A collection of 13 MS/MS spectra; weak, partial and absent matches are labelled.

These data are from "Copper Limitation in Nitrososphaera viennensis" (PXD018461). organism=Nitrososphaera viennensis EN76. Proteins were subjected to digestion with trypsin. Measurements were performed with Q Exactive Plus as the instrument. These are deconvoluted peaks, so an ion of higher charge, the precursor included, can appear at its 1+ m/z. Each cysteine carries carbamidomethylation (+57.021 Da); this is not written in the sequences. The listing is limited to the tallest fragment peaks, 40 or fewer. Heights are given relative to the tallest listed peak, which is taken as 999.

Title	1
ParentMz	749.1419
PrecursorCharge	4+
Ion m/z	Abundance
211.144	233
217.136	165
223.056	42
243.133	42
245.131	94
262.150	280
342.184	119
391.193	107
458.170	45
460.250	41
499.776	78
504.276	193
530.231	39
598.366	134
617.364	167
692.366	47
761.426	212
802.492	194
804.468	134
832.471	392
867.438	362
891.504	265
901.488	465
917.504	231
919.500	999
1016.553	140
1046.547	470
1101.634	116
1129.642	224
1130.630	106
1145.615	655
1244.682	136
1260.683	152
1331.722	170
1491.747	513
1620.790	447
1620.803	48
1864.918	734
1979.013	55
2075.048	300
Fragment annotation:
| m/z | ion |
|---|---|
| 262.150 | y2 +SR |
| 391.193 | y3 +E |
| 504.276 | y4 +L |
| 617.364 | y5 +I |
| 917.504 | y8 +DGK |
| 1046.547 | y9 +E |
| 1145.615 | y10 +V |
| 1244.682 | y11 +V |
| 1331.722 | y12 +S |
| 1491.747 | y13 +C |
| 1620.790 | y14 +E |
| 867.438 | y15(2+) +L |
| 1864.918 | y16 +M |
| 2075.048 | y18 +PI |
| 598.366 | b5 |
| 761.426 | b6 +Y |
| 832.471 | b7 +A |
| 919.500 | b8 +S |
| 460.250 | b8(2+) |
| 1016.553 | b9 +P |
| 1129.642 | b10 +I |
| 1260.683 | b11 +M |
| 901.488 | b8-18 |
| 499.776 | b9-18(2+) |
| 804.468 | a7 |
| 891.504 | a8 |
| 1101.634 | a10 |
| 211.144 | internal-PI |
| 217.136 | internal-IM-28 |
| 243.133 | internal-LE |
| 245.131 | internal-IM |
| 342.184 | internal-PIM |
Plausible peptides:
1) LRNLTYASPIMLECSVVEDGKILESR [high]
Share of listed intensity explained: 94% | Bonds covered: 18 of 25 | Protein match: DNA-directed RNA polymerase subunit beta (rpoB, A0A060HG39)

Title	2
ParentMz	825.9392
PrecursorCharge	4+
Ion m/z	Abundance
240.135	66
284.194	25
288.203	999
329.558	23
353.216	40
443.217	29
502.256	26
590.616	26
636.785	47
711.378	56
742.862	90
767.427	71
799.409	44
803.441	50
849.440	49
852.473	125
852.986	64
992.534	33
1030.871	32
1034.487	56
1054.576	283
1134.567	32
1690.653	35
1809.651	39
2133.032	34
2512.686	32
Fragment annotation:
| m/z | ion |
|---|---|
| 288.203 | y2 +LR |
| 767.427 | y13(2+) |
| 852.473 | y15(2+) +VA |
| 742.862 | b13(2+) |
| 799.409 | b14(2+) +I |
Plausible peptides:
1) VLDGHDVYRSDNLIVALVVVESQYGRDLR [low]

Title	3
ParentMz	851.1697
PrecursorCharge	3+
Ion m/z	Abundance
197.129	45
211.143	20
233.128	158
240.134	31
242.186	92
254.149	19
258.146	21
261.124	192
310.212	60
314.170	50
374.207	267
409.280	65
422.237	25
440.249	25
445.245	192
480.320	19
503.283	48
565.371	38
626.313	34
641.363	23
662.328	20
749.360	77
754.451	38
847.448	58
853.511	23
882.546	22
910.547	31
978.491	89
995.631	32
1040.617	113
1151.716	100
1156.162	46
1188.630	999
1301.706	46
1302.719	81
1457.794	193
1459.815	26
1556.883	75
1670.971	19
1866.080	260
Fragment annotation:
| m/z | ion |
|---|---|
| 503.283 | y5 |
| 847.448 | y8 +TKD |
| 978.491 | y9 +M |
| 1188.630 | y11 +PL |
| 1301.706 | y12 +L |
| 1457.794 | y14 +GV |
| 1556.883 | y15 +V |
| 1866.080 | y18 +PVL |
| 242.186 | b2 +LK |
| 882.546 | b8 |
| 995.631 | b9 +L |
| 1151.716 | b11 +VG |
| 258.146 | y2-18 |
| 197.129 | internal-PV |
| 211.143 | internal-LP |
| 233.128 | internal-PY-28 |
| 261.124 | internal-PY |
| 310.212 | internal-PVL |
| 374.207 | internal-PYL |
| 409.280 | internal-PVLV |
| 445.245 | internal-PYLA |
| 565.371 | internal-PVLVGV |
| 641.363 | internal-PYLAPV |
Plausible peptides:
1) LKPYLAPVLVGVLPLMTKDGLGEK [fairly high]
Share of listed intensity explained: 82% | Bonds covered: 11 of 23 | Protein match: glycine--tRNA ligase (glyS, A0A060HNI3)

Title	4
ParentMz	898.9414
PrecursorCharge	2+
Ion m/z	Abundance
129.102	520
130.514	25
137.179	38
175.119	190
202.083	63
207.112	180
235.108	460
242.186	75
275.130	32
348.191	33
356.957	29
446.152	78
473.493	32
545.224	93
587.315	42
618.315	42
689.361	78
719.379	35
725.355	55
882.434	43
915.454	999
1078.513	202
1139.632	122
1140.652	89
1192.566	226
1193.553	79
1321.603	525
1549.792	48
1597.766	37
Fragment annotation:
| m/z | ion |
|---|---|
| 175.119 | y1 +R |
| 618.315 | y5 |
| 689.361 | y6 +A |
| 915.454 | y8 +PE |
| 1078.513 | y9 +Y |
| 1192.566 | y10 +N |
| 1321.603 | y11 +E |
| 725.355 | y12(2+) +K |
| 235.108 | b2 +SF |
| 348.191 | b3 +I |
| 719.379 | b6 +KEN |
| 882.434 | b7 +Y |
| 587.315 | b5-18 |
| 207.112 | a2 |
| 242.186 | internal-IK |
Plausible peptides:
1) SFIKENYPEATLNDR [high]
Share of listed intensity explained: 71% | Bonds covered: 9 of 14 | Protein match: Helicase domain protein (NVIE_009160, A0A060HNJ9)

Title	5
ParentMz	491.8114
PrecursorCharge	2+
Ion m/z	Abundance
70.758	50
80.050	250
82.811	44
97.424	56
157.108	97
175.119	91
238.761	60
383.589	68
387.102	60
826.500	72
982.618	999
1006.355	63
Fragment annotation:
| m/z | ion |
|---|---|
| 175.119 | y1 +R |
| 826.500 | y7 |
| 157.108 | y1-18 |
| 982.618 | p |
Plausible peptides:
1) RPLSILQR [fairly high]
Share of listed intensity explained: 66% | Bonds covered: 2 of 7 | Protein match: Putative snRNP Sm-like protein (NVIE_004300, A0A060HGZ8)

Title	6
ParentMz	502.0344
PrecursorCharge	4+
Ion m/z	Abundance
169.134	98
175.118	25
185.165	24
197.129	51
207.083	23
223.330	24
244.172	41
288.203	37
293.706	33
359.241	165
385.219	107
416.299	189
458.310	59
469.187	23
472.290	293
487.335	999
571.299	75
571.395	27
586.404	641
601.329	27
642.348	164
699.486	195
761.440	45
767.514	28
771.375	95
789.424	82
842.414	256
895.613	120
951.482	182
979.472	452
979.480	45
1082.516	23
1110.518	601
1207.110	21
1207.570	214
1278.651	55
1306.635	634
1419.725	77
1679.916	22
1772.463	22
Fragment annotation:
| m/z | ion |
|---|---|
| 416.299 | y3 +LRK |
| 487.335 | y4 +A |
| 244.172 | y4(2+) |
| 586.404 | y5 +V |
| 293.706 | y5(2+) |
| 699.486 | y6 +L |
| 895.613 | y8 +PV |
| 385.219 | b3 +RID |
| 571.299 | b4 +W |
| 771.375 | b6 +AE |
| 842.414 | b7 +A |
| 979.472 | b8 +H |
| 1110.518 | b9 +M |
| 1207.570 | b10 +P |
| 1306.635 | b11 +V |
| 1419.725 | b12 +L |
| 951.482 | a8 |
| 1082.516 | a9 |
| 1278.651 | a11 |
| 169.134 | internal-PV-28 |
| 197.129 | internal-PV |
| 469.187 | internal-EAHM |
Plausible peptides:
1) RIDWAEAHMPVLVALRK [high]
Share of listed intensity explained: 82% | Bonds covered: 11 of 16 | Protein match: Adenosylhomocysteinase (ahcY1, A0A060HIF9)

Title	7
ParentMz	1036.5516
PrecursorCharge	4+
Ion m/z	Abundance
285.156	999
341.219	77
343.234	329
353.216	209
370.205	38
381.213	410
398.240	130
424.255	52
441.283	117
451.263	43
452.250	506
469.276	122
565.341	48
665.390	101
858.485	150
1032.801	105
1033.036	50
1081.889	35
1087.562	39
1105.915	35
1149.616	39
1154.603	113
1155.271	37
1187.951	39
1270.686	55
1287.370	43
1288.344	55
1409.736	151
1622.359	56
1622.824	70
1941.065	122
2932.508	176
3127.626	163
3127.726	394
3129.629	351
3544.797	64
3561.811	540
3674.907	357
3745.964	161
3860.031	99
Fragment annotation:
| m/z | ion |
|---|---|
| 343.234 | y3 +PVK |
| 858.485 | y8 |
| 1087.562 | y10 +ND |
| 1941.065 | y18 |
| 1149.616 | y21(2+) +LED |
| 2932.508 | y26 |
| 3561.811 | y32 |
| 1187.951 | y32(3+) |
| 3674.907 | y33 +L |
| 3745.964 | y34 +A |
| 285.156 | b3 +QGV |
| 398.240 | b4 +L |
| 469.276 | b5 +A |
| 3544.797 | b32 |
| 381.213 | b4-17 |
| 451.263 | b5-18 |
| 452.250 | b5-17 |
| 441.283 | a5 |
| 341.219 | internal-GVLA |
Plausible peptides:
1) QGVLALTFANPVDYDKILEDDRLSIVGLNDMQAGKPVK [fairly high]
Share of listed intensity explained: 66% | Bonds covered: 11 of 37 | Protein match: Aconitate hydratase (aco, A0A060HP07)

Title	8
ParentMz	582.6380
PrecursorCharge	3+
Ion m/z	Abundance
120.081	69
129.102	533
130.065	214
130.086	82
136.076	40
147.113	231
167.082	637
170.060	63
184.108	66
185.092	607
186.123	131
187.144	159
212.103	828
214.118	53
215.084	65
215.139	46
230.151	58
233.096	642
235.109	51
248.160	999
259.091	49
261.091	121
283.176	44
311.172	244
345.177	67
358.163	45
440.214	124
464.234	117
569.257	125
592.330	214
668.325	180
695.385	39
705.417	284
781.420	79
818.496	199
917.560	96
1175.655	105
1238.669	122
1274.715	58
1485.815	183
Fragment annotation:
| m/z | ion |
|---|---|
| 147.113 | y1 +K |
| 248.160 | y2 +T |
| 464.234 | y4 +TD |
| 592.330 | y5 +K |
| 705.417 | y6 +I |
| 818.496 | y7 +I |
| 917.560 | y8 +V |
| 1175.655 | y10 +EE |
| 1274.715 | y11 +V |
| 1485.815 | y13 +PN |
| 261.091 | b2 +EM |
| 129.102 | y1-18 |
| 130.086 | y1-17 |
| 230.151 | y2-18 |
| 345.177 | y3-18 |
| 233.096 | a2 |
| 184.108 | internal-PN-28 |
| 186.123 | internal-NV-28 |
| 212.103 | internal-PN |
| 214.118 | internal-NV |
| 259.091 | internal-EE |
| 311.172 | internal-PNV |
| 358.163 | internal-VEE |
| 440.214 | internal-PNVE |
| 569.257 | internal-PNVEE |
| 668.325 | internal-PNVEEV |
Plausible peptides:
1) EMPNVEEVIIKTDTK [high]
Share of listed intensity explained: 72% | Bonds covered: 10 of 14 | Protein match: Nascent polypeptide-associated complex protein (nac, A0A060HKS4)

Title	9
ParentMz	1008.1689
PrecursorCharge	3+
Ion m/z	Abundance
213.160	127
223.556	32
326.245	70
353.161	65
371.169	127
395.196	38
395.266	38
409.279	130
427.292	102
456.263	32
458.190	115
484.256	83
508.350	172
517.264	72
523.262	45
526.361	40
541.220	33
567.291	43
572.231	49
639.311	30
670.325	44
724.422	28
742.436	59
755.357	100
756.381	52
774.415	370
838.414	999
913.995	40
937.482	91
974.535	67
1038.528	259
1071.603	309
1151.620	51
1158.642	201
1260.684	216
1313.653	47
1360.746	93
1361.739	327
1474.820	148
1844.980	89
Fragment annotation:
| m/z | ion |
|---|---|
| 395.196 | y3 +M[Oxidation]TK |
| 670.325 | y5 +FQ |
| 838.414 | y7 +PA |
| 937.482 | y8 +V |
| 1038.528 | y9 +T |
| 1151.620 | y10 +I |
| 213.160 | b2 +VI |
| 326.245 | b3 +L |
| 427.292 | b4 +T |
| 526.361 | b5 +V |
| 742.436 | b7 +TD |
| 1313.653 | b13 |
| 774.415 | y7-64 |
| 974.535 | y9-64 |
| 409.279 | b4-18 |
| 508.350 | b5-18 |
| 724.422 | b7-18 |
| 458.190 | internal-PSADS |
| 572.231 | internal-PSADSN |
Plausible peptides:
1) VILTVTDPSADSNPGSTDTITVPAFQM[Oxidation]TK [fairly high]
Share of listed intensity explained: 57% | Bonds covered: 12 of 28 | Protein match: Uncharacterized protein (NVIE_016740, A0A060HS03)

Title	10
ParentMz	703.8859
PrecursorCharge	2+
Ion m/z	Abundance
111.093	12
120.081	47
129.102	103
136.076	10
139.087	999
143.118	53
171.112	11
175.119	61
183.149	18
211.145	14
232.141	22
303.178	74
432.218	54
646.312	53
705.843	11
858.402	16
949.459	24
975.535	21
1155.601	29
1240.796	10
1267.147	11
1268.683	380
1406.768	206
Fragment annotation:
| m/z | ion |
|---|---|
| 175.119 | y1 +R |
| 232.141 | y2 +G |
| 303.178 | y3 +A |
| 1406.768 | p |
| 136.076 | imm Y |
Plausible peptides:
1) EASIATIIAAYAGR [low]

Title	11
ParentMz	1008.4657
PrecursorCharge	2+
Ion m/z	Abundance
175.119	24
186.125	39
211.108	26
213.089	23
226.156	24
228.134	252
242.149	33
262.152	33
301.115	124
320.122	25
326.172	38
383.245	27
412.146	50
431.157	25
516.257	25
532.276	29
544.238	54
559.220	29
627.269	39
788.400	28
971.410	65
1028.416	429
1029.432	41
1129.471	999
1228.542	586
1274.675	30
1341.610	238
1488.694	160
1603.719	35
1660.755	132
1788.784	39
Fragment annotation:
| m/z | ion |
|---|---|
| 175.119 | y1 +R |
| 262.152 | y2 +S |
| 971.410 | y9 |
| 1028.416 | y10 +G |
| 1129.471 | y11 +T |
| 1228.542 | y12 +V |
| 1341.610 | y13 +L |
| 1488.694 | y14 +F |
| 1603.719 | y15 +D |
| 1660.755 | y16 +G |
| 1788.784 | y17 +Q |
| 228.134 | b2 +VQ |
| 788.400 | b7 |
| 211.108 | b2-17 |
| 301.115 | internal-QGD |
Plausible peptides:
1) VQQGDFLVTGSNFGCGSSR [high]
Share of listed intensity explained: 86% | Bonds covered: 11 of 18 | Protein match: 3-isopropylmalate dehydratase small subunit (leuD2, A0A060HL52)

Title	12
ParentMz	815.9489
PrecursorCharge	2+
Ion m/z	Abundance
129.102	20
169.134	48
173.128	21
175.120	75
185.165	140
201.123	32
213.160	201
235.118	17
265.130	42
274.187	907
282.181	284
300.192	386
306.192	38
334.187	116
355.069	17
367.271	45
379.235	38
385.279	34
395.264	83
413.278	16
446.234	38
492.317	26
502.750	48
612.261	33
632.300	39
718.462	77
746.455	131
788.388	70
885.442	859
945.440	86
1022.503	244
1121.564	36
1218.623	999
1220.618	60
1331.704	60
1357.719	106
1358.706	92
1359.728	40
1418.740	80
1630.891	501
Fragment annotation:
| m/z | ion |
|---|---|
| 175.120 | y1 +R |
| 274.187 | y2 +V |
| 446.234 | y4 +GD |
| 632.300 | y6 +GE |
| 788.388 | y8 +GV |
| 885.442 | y9 +P |
| 1022.503 | y10 +H |
| 1121.564 | y11 +V |
| 1218.623 | y12 +P |
| 1331.704 | y13 +L |
| 1418.740 | y14 +S |
| 213.160 | b2 +VL |
| 300.192 | b3 +S |
| 413.278 | b4 +L |
| 746.455 | b7 +PVH |
| 1357.719 | b14 |
| 502.750 | y10-18(2+) |
| 282.181 | b3-18 |
| 395.264 | b4-18 |
| 492.317 | b5-18 |
| 185.165 | a2 |
| 385.279 | a4 |
| 718.462 | a7 |
| 1630.891 | p |
| 173.128 | internal-LS-28 |
| 201.123 | internal-LS |
| 235.118 | internal-HP |
| 334.187 | internal-PVH |
Plausible peptides:
1) VLSLPVHPGVGEGDVR [high]
Share of listed intensity explained: 91% | Bonds covered: 11 of 15 | Protein match: Putative PLP-dependent glutamine-scyllo-inositol transaminase (NVIE_023850, A0A060HT36)

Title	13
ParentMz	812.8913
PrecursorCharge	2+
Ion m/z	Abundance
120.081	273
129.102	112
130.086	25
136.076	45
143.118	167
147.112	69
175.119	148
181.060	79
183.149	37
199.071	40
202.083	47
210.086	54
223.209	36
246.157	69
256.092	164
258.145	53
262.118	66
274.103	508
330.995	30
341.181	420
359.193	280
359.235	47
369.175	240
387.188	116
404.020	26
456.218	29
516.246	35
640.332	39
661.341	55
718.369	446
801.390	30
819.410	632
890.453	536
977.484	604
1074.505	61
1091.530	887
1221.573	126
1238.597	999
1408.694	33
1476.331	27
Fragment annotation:
| m/z | ion |
|---|---|
| 175.119 | y1 +R |
| 246.157 | y2 +A |
| 359.235 | y3 +L |
| 661.341 | y6 +GNM |
| 718.369 | y7 +G |
| 819.410 | y8 +T |
| 890.453 | y9 +A |
| 977.484 | y10 +S |
| 1091.530 | y11 +N |
| 1238.597 | y12 +F |
| 1408.694 | y14 +GI |
| 274.103 | b3 +ESG |
| 387.188 | b4 +I |
| 801.390 | y8-18 |
| 1074.505 | y11-17 |
| 1221.573 | y12-17 |
| 199.071 | b2-18 |
| 256.092 | b3-18 |
| 369.175 | b4-18 |
| 516.246 | b5-18 |
| 359.193 | a4 |
| 202.083 | internal-NS |
| 258.145 | internal-SGI |
| 262.118 | internal-FN |
| 120.081 | imm F |
Plausible peptides:
1) ESGIFNSATGGNMLAR [high]
Share of listed intensity explained: 84% | Bonds covered: 12 of 15 | Protein match: Uncharacterized protein (NVIE_000990, A0A060HFY0)